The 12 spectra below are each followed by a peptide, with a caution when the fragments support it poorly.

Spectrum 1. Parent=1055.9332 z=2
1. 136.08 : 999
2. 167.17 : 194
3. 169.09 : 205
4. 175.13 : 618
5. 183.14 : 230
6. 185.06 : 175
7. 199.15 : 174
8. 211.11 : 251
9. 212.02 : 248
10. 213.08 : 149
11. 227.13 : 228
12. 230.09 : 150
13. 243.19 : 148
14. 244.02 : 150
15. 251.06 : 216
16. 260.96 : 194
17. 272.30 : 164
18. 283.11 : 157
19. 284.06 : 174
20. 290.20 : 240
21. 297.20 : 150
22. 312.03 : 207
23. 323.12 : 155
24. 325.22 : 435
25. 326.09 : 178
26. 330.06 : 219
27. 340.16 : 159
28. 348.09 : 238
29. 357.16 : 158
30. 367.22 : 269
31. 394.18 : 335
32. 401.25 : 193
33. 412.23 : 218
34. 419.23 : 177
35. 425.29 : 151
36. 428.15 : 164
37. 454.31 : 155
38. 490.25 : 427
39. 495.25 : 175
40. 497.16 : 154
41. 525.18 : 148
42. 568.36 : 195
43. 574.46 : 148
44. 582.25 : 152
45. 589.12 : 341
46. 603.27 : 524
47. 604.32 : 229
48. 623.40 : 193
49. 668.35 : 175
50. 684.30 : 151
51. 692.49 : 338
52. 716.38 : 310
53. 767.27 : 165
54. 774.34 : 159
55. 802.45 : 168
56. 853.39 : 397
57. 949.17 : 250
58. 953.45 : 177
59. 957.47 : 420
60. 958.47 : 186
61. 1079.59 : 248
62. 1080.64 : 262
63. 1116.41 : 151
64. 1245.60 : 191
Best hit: no confident match

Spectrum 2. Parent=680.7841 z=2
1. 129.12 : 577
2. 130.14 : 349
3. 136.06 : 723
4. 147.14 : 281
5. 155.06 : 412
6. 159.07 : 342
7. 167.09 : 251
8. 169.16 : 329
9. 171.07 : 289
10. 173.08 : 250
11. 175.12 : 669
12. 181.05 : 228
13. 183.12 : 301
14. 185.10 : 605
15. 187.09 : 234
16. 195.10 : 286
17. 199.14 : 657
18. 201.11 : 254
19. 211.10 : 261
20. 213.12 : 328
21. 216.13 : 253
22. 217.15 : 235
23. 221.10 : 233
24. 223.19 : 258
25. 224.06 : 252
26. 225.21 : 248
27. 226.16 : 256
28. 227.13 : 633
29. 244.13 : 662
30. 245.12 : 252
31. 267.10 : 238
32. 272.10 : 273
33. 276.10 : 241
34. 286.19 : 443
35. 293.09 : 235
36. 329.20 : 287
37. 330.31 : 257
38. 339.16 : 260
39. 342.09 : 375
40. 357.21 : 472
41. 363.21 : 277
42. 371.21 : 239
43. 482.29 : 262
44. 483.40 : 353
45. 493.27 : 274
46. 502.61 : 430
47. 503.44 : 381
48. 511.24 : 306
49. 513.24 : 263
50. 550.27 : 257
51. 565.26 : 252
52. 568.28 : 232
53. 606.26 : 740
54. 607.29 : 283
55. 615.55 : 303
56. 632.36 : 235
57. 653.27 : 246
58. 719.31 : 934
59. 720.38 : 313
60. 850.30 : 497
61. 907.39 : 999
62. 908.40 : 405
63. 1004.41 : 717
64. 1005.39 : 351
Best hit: [-17.0265]-QTGSPGMIY[+79.9663]STR
Est. probability: 99%
Precursor mass error: +0.5 ppm | Share of listed intensity explained: 39%
Matched peaks: 175.12 y1, 185.10 a2, 195.10 b2-H2O, 213.12 b2, 276.10 y2, 329.20 a4, 339.16 b4-H2O, 357.21 b4, 363.21 y3, 493.27 b6-H2O, 511.24 b6, 606.26 y4, 607.29 y4 M+1, 719.31 y5, 720.38 y5 M+1, 850.30 y6, 907.39 y7, 908.40 y7 M+1, 1004.41 y8, 1005.39 y8 M+1

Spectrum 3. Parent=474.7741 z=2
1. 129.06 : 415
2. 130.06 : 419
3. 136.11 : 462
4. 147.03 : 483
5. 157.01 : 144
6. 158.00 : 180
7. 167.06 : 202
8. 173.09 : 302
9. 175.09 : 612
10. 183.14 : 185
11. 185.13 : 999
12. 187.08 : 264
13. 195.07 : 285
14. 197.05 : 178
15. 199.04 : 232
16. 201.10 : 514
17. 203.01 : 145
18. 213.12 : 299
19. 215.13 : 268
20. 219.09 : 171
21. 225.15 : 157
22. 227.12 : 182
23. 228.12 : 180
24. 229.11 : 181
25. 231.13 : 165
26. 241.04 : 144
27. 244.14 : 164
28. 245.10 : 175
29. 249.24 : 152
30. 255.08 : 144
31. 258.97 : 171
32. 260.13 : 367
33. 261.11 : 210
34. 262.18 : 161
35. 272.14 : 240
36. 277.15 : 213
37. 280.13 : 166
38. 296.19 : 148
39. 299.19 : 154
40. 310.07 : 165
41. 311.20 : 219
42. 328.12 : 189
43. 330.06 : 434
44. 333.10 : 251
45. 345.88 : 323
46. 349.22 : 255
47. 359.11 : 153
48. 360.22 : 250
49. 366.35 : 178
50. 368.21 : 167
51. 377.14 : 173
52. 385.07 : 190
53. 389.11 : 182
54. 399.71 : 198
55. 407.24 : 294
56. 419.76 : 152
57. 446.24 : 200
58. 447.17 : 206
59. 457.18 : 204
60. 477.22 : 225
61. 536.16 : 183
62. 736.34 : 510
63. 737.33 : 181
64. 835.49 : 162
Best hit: no reliable match

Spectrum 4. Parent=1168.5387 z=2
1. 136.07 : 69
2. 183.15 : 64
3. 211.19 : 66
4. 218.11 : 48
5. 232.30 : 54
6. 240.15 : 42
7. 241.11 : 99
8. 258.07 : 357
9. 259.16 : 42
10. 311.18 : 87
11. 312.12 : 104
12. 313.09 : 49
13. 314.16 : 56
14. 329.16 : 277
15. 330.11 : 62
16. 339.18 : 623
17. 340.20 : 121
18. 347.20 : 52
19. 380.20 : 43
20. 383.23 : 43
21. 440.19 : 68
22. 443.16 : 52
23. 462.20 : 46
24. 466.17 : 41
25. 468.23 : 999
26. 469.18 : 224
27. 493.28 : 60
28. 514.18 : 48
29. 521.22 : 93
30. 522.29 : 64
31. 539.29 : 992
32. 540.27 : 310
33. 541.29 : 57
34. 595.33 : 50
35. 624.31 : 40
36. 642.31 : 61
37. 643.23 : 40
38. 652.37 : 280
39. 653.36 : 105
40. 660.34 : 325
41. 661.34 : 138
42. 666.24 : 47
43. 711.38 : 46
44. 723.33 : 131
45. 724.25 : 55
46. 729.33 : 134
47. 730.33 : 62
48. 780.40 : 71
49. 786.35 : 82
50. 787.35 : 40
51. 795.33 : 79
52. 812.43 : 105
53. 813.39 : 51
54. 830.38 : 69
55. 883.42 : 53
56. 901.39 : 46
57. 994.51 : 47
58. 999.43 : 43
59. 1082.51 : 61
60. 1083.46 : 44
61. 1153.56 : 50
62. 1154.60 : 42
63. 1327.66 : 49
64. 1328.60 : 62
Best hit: [-17.0265]-QVQEAIAGISSAAQATS[+79.9663]PTDEAK
Est. probability: 90%
Next best: [-17.0265]-QVQEAIAGISSAAQAT[+79.9663]SPTDEAK (prob. 5%)
The site of the modification is ambiguous.
Precursor mass error: +2.0 ppm | Share of listed intensity explained: 70%
Matched peaks (top candidate): 183.15 a2, 211.19 b2, 218.11 y2, 311.18 a3, 329.16 y3-H2O, 339.18 b3, 347.20 y3, 440.19 a4, 462.20 y4, 468.23 b4, 469.18 b4 M+1, 521.22 b5-H2O, 539.29 b5, 540.27 b5 M+1, 624.31 a6, 642.31 y6-H2O, 652.37 b6, 653.36 b6 M+1, 660.34 y6, 661.34 y6 M+1, 723.33 b7, 724.25 b7 M+1, 729.33 y7-H3PO4, 730.33 y7-H3PO4 M+1, 780.40 b8, 830.38 y8-H3PO4, 901.39 y9-H3PO4, 999.43 y9

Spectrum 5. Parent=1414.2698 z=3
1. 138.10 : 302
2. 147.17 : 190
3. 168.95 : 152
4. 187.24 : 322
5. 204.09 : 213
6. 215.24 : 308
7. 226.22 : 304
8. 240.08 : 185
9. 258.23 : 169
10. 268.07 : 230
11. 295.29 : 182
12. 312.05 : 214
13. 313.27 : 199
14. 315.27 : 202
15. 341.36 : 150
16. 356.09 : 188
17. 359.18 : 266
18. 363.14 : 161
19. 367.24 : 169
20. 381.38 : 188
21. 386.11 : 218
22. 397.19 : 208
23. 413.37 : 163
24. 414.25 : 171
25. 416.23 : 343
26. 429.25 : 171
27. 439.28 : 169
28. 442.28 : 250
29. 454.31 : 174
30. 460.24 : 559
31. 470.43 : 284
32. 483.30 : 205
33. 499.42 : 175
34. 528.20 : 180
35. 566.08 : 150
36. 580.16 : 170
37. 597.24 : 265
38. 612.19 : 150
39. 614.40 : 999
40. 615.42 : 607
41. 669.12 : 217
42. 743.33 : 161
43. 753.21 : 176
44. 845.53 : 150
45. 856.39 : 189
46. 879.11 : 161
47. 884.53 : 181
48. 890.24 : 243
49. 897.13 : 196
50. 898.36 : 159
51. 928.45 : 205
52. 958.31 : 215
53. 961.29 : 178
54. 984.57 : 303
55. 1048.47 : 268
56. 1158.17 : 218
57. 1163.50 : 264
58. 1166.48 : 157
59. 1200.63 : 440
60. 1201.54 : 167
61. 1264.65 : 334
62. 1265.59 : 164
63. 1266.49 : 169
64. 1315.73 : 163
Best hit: not identified

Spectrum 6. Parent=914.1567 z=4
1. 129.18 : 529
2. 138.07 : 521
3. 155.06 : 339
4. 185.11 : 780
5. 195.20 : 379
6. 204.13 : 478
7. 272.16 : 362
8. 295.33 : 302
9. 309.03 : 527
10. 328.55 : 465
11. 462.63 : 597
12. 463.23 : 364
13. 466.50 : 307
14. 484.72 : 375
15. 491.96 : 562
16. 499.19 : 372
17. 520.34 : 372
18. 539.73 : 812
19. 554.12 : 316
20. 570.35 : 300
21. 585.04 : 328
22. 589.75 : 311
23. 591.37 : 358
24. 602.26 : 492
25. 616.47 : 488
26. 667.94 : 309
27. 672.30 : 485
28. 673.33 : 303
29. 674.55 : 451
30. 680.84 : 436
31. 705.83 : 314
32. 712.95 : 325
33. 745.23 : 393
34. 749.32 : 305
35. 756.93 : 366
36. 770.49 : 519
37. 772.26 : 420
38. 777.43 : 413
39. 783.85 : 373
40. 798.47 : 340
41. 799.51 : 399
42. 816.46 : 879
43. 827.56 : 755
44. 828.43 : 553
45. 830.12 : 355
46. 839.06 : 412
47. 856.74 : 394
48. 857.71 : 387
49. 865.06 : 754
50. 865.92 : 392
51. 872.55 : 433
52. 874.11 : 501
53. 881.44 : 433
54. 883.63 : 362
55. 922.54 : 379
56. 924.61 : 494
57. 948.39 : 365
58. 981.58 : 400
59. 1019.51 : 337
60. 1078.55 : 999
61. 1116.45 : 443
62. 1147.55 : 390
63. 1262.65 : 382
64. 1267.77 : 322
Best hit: none found

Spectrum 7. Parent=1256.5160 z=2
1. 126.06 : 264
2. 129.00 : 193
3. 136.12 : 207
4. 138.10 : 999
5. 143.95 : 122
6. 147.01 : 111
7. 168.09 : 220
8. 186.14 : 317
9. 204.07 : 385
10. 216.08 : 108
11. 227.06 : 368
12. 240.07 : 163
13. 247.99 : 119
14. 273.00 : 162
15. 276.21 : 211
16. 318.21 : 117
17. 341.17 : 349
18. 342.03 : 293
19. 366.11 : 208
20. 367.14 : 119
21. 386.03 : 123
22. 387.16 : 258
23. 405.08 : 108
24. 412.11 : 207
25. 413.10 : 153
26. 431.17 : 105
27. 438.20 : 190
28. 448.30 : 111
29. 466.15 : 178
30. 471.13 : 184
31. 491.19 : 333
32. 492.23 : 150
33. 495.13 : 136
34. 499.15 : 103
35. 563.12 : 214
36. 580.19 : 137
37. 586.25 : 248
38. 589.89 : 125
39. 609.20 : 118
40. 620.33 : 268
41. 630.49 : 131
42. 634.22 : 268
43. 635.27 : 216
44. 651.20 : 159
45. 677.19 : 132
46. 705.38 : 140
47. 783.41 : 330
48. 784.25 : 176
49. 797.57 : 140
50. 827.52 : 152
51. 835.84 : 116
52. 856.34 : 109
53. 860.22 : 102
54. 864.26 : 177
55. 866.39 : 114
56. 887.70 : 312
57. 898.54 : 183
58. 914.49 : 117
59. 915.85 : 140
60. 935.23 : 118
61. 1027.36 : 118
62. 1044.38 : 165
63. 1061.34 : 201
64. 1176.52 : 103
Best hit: [-17.0265]-QKPENAAGSPDEEDYDYESQEK
Est. probability: 99%
Precursor mass error: -0.9 ppm | Share of listed intensity explained: 30%
Matched peaks: 136.12 imm(Y), 147.01 y1, 240.07 b2, 276.21 y2, 438.20 a4, 448.30 b4-H2O, 466.15 b4, 491.19 y4, 492.23 y4 M+1, 580.19 b5, 620.33 y5, 634.22 b6-NH3, 651.20 b6, 705.38 b7-NH3, 783.41 y6, 784.25 y6 M+1, 866.39 b9, 898.54 y7, 1061.34 y8, 1176.52 y9

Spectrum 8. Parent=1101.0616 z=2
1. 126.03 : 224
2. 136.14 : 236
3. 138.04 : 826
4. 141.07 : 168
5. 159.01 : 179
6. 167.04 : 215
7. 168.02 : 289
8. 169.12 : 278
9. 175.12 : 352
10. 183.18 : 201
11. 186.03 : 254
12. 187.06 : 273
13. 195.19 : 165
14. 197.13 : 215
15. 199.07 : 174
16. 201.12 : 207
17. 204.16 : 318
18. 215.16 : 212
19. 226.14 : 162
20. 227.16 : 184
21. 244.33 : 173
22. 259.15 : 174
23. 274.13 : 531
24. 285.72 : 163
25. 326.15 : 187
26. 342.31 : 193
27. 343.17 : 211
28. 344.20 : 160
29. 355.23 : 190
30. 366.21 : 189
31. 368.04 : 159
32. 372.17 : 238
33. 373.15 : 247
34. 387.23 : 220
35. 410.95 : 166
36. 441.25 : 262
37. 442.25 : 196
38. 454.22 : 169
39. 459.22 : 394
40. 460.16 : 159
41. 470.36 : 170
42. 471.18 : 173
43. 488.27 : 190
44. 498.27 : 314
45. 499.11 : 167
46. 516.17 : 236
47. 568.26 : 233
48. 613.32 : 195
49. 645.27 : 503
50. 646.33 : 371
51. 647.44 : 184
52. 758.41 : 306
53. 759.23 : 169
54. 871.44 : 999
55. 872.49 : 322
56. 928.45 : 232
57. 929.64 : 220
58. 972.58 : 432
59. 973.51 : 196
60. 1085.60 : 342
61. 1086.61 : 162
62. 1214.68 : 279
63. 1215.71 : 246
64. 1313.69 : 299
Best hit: [-17.0265]-QFLSGELEVELTPQGTLAER isolated at M+1
Est. probability: 99%
Share of listed intensity explained: 41%
Matched peaks: 175.12 y1, 259.15 b2, 355.23 b3-NH3, 372.17 b3, 441.25 b4-H2O, 459.22 b4, 460.16 b4 M+1, 488.27 y4, 498.27 b5-H2O, 516.17 b5, 645.27 b6, 758.41 b7, 759.23 b7 M+1, 871.44 y8, 872.49 y8 M+1, 972.58 y9, 973.51 y9 M+1, 1085.60 y10, 1086.61 y10 M+1, 1214.68 y11, 1215.71 y11 M+1, 1313.69 y12

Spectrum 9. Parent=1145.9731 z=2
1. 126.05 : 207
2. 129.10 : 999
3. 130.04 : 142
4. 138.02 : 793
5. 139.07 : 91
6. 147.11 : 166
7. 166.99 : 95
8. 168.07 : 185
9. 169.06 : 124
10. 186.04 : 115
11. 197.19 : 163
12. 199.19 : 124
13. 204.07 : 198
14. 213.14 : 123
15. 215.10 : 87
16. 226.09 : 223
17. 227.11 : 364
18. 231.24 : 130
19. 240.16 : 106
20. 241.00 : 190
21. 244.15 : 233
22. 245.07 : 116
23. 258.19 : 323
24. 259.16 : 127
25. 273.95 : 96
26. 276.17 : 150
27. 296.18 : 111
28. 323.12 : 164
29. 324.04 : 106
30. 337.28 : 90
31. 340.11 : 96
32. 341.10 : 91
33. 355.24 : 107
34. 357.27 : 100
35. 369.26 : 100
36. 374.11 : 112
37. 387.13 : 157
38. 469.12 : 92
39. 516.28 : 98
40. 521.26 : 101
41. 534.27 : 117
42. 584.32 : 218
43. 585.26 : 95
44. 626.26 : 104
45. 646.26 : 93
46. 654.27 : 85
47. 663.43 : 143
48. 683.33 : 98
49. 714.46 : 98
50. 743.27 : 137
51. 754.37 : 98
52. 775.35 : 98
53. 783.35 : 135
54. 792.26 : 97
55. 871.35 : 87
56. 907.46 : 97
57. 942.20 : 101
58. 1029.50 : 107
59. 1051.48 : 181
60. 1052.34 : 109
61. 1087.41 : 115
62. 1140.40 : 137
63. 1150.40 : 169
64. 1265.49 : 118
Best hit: [-18.0106]-ESDDKPEIEDVGSDEEEEEK isolated at M+1
Est. probability: 99%
Share of listed intensity explained: 39%
Matched peaks: 129.10 y1-H2O, 147.11 y1, 199.19 b2, 258.19 y2-H2O, 276.17 y2, 296.18 b3-H2O, 387.13 y3-H2O, 516.28 y4-H2O, 534.27 y4, 626.26 a6, 646.26 y5-NH3, 654.27 b6, 663.43 y5, 754.37 y13^2, 775.35 y6-NH3, 783.35 b7, 792.26 y6, 907.46 y7, 1051.48 y9, 1052.34 y9 M+1, 1140.40 b10, 1150.40 y10, 1265.49 y11

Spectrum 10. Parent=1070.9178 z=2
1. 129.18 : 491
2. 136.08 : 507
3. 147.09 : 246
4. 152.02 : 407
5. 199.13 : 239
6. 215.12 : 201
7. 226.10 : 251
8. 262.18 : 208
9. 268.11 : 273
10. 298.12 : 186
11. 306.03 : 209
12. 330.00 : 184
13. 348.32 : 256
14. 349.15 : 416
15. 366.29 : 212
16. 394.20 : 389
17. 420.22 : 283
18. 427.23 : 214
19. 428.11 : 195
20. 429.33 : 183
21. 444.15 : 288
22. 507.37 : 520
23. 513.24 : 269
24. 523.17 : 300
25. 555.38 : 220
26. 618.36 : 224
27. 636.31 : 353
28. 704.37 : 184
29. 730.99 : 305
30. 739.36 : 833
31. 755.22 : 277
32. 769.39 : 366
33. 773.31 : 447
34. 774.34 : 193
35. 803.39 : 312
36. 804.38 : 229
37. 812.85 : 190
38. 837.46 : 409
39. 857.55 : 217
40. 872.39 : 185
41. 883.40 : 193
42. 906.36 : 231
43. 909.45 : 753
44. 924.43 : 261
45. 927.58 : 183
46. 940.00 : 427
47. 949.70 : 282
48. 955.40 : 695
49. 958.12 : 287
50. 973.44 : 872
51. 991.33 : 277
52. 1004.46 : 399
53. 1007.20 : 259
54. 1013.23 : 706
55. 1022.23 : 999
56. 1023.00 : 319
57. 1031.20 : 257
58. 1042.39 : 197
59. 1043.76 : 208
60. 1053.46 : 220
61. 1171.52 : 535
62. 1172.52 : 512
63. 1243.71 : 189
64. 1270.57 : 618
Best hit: [-17.0265]-QRGS[+79.9663]ETDTDSEVHESASDK
Est. probability: 85%
Next best: [-17.0265]-QRGSET[+79.9663]DTDSEVHESASDK (prob. 5%); [-17.0265]-QRGSETDTDS[+79.9663]EVHESASDK (prob. 5%)
The site of the modification is ambiguous.
Precursor mass error: -0.9 ppm | Share of listed intensity explained: 42%
Matched peaks (top candidate): 129.18 y1-H2O, 147.09 y1, 262.18 y2, 268.11 b2, 349.15 y3, 394.20 b4-H3PO4, 420.22 y4, 507.37 y5, 523.17 b5-H3PO4, 618.36 y6-H2O, 636.31 y6, 704.37 b6-H2O or b13-H3PO4^2, 739.36 b7-H3PO4, 773.31 y7, 774.34 y7 M+1, 837.46 b7, 872.39 y8, 955.40 b9-H3PO4, 1022.23 precursor-H3PO4^2, 1042.39 b10-H3PO4, 1053.46 b9, 1171.52 b11-H3PO4, 1270.57 b12-H3PO4

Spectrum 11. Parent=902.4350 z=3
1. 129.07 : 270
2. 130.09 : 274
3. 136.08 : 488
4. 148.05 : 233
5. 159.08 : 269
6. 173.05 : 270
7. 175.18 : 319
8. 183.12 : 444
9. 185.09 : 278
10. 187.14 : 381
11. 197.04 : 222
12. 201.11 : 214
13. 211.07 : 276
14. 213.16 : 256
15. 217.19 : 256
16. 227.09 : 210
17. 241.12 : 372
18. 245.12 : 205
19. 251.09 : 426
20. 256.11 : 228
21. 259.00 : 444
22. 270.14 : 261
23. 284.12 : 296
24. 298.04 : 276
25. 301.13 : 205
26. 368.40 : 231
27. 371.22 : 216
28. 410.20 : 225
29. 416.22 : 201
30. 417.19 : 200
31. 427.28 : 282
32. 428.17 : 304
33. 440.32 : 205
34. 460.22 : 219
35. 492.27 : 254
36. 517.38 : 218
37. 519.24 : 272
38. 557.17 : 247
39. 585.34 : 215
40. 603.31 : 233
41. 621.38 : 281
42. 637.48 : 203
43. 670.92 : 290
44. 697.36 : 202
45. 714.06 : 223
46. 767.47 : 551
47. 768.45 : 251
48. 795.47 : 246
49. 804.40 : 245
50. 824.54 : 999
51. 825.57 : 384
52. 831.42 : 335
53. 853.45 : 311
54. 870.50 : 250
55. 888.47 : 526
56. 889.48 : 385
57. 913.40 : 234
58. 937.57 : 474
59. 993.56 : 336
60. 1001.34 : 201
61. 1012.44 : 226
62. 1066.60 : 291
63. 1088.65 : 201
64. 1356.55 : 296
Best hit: no reliable match

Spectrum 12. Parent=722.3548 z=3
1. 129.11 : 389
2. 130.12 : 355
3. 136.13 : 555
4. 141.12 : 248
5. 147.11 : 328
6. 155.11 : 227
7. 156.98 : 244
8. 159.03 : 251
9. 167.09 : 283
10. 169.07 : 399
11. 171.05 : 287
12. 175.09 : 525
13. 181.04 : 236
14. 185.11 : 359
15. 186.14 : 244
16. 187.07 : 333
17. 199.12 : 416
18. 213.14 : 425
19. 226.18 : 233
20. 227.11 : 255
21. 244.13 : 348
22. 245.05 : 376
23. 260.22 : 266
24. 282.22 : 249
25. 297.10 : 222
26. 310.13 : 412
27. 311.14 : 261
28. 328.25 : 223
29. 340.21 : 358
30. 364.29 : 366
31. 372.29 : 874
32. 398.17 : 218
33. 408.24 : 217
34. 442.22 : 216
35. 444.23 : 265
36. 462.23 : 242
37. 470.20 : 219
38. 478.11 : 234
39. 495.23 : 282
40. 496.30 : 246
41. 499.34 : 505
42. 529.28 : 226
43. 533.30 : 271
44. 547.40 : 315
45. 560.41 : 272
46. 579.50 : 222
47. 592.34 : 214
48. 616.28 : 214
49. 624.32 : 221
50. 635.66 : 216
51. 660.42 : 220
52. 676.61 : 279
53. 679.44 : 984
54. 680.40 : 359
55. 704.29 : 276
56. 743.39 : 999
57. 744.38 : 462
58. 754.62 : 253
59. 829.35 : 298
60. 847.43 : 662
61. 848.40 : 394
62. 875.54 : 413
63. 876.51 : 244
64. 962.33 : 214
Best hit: no peptide assigned

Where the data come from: The biological source of the sample is Mus musculus. Which instrument? Orbitrap Fusion Lumos. Low-resolution MS/MS; allow 0.5 m/z on fragment masses.